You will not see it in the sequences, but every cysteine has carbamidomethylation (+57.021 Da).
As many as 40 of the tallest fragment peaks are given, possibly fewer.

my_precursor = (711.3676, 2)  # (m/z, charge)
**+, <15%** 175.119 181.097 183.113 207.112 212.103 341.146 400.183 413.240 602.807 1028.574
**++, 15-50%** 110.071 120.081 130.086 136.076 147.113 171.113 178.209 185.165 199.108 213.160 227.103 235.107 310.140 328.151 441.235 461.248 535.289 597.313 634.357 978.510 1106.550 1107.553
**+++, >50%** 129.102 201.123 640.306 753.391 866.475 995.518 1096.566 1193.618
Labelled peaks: none made
Peptide candidates: unidentified

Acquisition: Species sampled: Borreliella burgdorferi. Sample details: run type: fraction series; strain: B31-5A4; extract: total proteome, high pH reversed-phase fractionation; fraction: fraction 2.